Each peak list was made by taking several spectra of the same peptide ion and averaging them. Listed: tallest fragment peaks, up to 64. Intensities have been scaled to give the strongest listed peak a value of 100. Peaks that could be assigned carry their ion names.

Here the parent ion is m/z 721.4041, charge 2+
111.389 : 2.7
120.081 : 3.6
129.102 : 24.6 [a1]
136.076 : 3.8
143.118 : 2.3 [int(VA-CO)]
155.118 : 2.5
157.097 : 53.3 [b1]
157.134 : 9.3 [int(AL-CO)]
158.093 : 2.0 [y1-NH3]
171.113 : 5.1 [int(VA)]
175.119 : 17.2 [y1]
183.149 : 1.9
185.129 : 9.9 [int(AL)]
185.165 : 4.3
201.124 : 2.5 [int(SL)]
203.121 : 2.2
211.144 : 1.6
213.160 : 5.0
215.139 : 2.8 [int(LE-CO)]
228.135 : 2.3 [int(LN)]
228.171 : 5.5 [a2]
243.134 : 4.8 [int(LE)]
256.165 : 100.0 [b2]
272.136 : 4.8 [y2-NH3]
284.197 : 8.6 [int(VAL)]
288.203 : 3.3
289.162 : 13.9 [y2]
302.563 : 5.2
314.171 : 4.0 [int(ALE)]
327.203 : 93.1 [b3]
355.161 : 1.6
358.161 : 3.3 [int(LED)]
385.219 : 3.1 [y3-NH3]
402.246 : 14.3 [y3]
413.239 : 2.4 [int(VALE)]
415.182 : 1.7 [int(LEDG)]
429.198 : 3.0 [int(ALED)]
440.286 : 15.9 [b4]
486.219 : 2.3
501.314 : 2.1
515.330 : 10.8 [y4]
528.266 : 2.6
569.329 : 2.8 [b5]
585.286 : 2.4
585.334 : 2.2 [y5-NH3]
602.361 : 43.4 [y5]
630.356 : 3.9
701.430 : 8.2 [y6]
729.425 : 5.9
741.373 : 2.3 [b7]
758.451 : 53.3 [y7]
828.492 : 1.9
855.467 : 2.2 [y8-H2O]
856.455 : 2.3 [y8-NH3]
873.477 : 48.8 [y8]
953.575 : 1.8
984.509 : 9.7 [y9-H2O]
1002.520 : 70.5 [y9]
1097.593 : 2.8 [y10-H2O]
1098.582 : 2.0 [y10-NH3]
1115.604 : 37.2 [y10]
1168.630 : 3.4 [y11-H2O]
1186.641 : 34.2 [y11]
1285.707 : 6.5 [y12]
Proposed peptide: [+43.0058]-LVALEDGVSLLNR
Chance of being right: 99%
Chemical formula: C62H108N18O21 | Bonds covered: 12 of 12

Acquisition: The analysed material came from Escherichia coli. Fragmentation was done with HCD.